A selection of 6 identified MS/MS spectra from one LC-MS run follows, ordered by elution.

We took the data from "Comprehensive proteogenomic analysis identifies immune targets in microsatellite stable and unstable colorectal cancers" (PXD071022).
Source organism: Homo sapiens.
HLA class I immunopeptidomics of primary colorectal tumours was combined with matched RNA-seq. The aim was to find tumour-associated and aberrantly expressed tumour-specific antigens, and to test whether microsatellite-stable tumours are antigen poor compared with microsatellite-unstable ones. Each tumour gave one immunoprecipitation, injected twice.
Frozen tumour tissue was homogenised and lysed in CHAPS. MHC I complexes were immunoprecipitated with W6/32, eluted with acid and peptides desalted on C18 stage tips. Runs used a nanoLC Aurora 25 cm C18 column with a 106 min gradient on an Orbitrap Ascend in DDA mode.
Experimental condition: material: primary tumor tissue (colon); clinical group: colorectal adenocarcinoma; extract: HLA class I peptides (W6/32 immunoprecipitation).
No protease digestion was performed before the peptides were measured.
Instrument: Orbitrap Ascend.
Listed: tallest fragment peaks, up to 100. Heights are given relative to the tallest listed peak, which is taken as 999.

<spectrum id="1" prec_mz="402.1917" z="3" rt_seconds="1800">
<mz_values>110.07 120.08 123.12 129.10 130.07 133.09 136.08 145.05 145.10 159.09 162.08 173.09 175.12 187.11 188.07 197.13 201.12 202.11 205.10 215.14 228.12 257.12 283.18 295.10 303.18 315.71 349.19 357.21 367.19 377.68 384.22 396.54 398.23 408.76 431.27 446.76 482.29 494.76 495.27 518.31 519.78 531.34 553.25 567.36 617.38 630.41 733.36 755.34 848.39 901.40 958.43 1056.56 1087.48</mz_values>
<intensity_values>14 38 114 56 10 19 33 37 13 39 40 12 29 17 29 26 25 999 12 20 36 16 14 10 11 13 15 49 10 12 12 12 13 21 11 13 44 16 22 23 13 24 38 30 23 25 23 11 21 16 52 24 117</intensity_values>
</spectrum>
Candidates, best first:
1. VEQDKRDEW - 90%
Chemical formula: C51H77N15O19
Protein: Constitutive coactivator of peroxisome proliferator-activated receptor gamma (FAM120B, Q96EK7)
Fragment ions: 1087.48: y8-H2O, 159.09: immonium W, 553.25: y8++, 201.12: a2, 733.36: y5, 848.39: y6, 205.10: y1, 367.19: y5++

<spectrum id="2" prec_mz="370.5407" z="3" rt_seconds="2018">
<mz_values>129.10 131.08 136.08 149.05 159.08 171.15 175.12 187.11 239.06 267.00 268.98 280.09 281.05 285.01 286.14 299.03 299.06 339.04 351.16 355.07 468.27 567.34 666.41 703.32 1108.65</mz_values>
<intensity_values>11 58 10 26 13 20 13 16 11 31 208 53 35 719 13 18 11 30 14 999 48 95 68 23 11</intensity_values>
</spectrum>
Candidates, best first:
1. SAADVVVVHGR - 90%
Chemical formula: C47H80N16O15
Protein: 3-ketoacyl-CoA thiolase, peroxisomal (ACAA1, P09110)
Fragment ions: 567.34: y5, 666.41: y6, 131.08: a2, 468.27: y4, 175.12: y1, 159.08: b2

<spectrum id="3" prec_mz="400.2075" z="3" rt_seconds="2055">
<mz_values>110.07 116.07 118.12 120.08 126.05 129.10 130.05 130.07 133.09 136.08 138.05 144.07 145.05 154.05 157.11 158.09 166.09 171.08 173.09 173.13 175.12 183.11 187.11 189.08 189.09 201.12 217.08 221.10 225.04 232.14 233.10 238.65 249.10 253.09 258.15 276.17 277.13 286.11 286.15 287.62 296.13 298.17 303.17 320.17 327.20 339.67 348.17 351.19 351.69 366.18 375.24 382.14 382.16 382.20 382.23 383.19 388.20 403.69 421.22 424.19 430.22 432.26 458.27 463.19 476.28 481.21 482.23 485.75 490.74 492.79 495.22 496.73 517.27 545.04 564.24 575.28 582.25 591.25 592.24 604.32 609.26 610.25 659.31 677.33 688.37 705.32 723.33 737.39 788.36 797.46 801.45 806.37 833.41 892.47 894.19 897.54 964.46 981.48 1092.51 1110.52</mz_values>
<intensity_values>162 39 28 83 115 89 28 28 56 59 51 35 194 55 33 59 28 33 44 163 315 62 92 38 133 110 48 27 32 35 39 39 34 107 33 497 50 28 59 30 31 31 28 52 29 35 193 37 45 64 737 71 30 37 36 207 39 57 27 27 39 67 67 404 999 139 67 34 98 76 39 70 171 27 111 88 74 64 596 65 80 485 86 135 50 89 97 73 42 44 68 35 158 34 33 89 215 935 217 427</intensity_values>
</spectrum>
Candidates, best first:
1. EVHDEITVTR - 99%
Chemical formula: C50H83N15O19
Protein: Structural maintenance of chromosomes protein 2 (SMC2, O95347)
Fragment ions: 476.28: y4, 375.24: y3, 592.24: b5-H2O, 276.17: y2, 610.25: b5, 463.19: b4-H2O, 175.12: y1, 348.17: b3-H2O, 110.07: immonium H, 481.21: b4, 201.12: a2, 253.09: int. HD, 723.33: b6, 705.32: b6-H2O, 582.25: a5, 382.14: int. HDE, 458.27: y4-H2O, 366.18: b3, 158.09: y1-NH3, 403.69: b7-H2O++, 495.22: int. HDEI, 238.65: y4++, 806.37: b7-H2O, 485.75: y8++, 157.11: y1-H2O

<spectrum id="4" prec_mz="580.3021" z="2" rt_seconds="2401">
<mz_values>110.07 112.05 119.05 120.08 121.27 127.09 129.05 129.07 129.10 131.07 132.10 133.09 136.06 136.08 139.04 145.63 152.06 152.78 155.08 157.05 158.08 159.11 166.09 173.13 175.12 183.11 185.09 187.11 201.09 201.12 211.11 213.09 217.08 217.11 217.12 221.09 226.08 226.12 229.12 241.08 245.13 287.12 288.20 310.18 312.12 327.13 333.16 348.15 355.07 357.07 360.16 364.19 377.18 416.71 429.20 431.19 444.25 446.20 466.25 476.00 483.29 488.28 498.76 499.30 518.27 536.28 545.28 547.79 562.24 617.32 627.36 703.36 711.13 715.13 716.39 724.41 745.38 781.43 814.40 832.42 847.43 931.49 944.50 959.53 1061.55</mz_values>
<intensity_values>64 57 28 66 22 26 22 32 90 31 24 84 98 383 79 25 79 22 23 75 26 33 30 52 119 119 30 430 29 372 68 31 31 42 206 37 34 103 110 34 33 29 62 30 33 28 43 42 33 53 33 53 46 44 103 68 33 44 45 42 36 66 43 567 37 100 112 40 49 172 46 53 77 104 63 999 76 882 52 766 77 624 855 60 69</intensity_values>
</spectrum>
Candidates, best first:
1. EVVSQEAELR - 99%
Chemical formula: C48H82N14O19
Protein: Filamin-A-interacting protein 1 (FILIP1, Q7Z7B0)
Fragment ions: 832.42: y7, 931.49: y8, 201.12: a2, 617.32: y5, 175.12: y1, 229.12: b2, 745.38: y6, 211.11: b2-H2O, 488.28: y4, 288.20: y2, 364.19: y6-H2O++, 814.40: y7-H2O, 466.25: y8++, 416.71: y7++, 310.18: b3-H2O

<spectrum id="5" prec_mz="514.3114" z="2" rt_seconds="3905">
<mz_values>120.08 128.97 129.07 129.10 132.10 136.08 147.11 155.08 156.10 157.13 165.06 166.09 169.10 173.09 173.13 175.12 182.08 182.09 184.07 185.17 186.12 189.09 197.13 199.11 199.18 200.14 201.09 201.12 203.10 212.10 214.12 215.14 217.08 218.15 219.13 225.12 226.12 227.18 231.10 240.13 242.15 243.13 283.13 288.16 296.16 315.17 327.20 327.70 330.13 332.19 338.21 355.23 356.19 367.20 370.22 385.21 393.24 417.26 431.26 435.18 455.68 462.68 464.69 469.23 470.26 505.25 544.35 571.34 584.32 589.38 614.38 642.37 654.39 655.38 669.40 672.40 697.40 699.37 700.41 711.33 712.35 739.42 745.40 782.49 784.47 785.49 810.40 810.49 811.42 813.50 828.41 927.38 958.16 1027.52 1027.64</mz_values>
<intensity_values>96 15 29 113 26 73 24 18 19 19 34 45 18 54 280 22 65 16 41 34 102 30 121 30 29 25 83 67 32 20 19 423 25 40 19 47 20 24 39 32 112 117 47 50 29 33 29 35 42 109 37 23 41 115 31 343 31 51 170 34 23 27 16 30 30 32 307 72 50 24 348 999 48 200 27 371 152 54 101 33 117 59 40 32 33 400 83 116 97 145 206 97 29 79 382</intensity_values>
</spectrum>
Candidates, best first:
1. EIIQLVNAK - 99%
Chemical formula: C46H82N12O14
Protein: 3-hydroxy-3-methylglutaryl-coenzyme A reductase (HMGCR, P04035)
Fragment ions: 215.14: a2, 785.49: y7, 672.40: y6, 544.35: y5, 655.38: y6-NH3, 431.26: y4, 243.13: b2, 129.10: y1-H2O, 332.19: y3, 201.12: y2-NH3, 225.12: b2-H2O, 218.15: y2, 338.21: b3-H2O, 315.17: y3-NH3, 393.24: y7++, 327.20: int. LVN, 200.14: y2-H2O, 147.11: y1, 355.23: int. IIQ

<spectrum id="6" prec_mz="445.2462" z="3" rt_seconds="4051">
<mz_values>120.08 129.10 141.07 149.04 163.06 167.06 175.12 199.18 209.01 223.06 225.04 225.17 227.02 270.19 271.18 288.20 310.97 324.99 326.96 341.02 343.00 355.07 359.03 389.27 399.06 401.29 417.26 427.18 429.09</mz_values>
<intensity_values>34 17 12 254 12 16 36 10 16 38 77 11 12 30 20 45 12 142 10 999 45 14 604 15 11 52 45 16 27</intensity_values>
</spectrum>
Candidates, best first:
1. RIFEGTNDILR - 90%
Chemical formula: C58H96N18O18
Protein: Very long-chain specific acyl-CoA dehydrogenase, mitochondrial (ACADVL, P49748)
Fragment ions: 401.29: y3, 288.20: y2, 417.26: b3, 175.12: y1, 120.08: immonium F, 270.19: b2, 271.18: y2-NH3, 389.27: a3